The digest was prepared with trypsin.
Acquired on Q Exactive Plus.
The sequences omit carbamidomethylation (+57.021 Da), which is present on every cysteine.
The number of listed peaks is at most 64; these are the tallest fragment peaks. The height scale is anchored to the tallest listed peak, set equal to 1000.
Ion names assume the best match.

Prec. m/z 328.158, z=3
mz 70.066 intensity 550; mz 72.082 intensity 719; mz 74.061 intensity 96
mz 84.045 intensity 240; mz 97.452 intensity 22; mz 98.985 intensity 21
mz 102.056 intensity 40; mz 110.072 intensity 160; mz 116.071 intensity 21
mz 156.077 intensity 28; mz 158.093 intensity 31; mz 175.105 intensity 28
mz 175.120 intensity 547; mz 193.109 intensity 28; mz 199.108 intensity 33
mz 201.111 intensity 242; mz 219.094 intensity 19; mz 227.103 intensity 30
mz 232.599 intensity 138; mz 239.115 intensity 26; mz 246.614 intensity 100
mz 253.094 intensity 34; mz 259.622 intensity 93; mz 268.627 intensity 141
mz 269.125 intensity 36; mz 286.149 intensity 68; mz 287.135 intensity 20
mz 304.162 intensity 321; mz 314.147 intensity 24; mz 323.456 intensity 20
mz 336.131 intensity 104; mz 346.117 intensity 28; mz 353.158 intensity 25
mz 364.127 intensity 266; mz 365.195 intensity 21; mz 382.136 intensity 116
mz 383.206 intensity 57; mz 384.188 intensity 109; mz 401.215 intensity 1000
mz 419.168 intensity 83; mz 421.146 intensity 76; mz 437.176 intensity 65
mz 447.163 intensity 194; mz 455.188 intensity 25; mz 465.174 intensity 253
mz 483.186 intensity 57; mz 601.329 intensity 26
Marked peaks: 175.120: y1, 304.162: y2, 401.215: y3, 201.111: y3^2, 601.329: y5, 382.136: b3, 483.186: b4, 158.093: y1-17, 286.149: y2-18, 287.135: y2-17, 383.206: y3-18, 384.188: y3-17, 364.127: b3-18, 465.174: b4-18, 102.056: a1, 455.188: a4, 199.108: PE-28 internal, 227.103: PE internal, 239.115: HT internal, 253.094: DH internal, 70.066: imm(P), 72.082: imm(V), 74.061: imm(T), 84.045: imm(E-18), 110.072: imm(H)
ID: EDHTVPER
Estimated probability: 99%
Backbone bonds with an ion: 5 of 7; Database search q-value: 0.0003